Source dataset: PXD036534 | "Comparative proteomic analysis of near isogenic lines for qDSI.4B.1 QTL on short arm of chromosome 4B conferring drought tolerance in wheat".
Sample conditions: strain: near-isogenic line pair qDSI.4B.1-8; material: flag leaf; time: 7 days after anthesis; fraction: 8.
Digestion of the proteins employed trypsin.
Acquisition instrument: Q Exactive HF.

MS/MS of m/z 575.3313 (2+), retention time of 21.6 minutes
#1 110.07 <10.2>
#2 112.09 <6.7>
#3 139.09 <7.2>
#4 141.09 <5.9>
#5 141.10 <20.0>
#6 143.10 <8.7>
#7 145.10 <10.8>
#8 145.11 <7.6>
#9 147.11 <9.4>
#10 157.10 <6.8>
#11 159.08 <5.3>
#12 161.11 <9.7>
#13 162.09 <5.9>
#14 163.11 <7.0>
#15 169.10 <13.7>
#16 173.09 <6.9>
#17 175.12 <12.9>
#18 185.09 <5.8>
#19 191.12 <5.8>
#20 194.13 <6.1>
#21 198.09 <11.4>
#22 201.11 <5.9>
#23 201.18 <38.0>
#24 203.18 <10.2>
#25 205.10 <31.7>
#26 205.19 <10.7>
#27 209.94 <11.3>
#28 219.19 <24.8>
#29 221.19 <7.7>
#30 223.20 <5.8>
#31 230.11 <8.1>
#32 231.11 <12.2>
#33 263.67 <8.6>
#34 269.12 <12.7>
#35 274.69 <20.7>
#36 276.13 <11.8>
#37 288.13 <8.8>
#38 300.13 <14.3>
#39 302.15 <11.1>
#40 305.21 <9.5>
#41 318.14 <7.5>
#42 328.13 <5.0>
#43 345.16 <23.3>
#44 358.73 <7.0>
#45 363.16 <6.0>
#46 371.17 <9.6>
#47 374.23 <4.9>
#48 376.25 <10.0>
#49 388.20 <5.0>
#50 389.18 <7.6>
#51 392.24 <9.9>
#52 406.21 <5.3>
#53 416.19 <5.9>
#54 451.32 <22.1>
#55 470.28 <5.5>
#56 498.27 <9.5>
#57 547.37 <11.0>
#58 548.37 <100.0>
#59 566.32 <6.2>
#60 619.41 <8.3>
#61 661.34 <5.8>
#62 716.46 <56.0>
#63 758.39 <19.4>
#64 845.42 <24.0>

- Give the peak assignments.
  y1 +K(+304.21) (451.32) | y2 +P (548.37) | y3 +A (619.41) | y4 +P (716.46) | y4++ (358.73) | b2 +FG (205.10) | b3 +A (276.13) | b4 +S (363.16) | b4-H2O (345.16) | b5-H2O (416.19) | int. ASA (230.11) | tag ion (305.21)

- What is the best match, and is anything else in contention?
  FGASAPAPK(+304.21)
Confidence in the match: 0.99
Other candidates: none found

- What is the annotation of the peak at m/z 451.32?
  The ion y1 gives the peak at m/z 451.32; it corresponds to the last residue (K), charge 1+.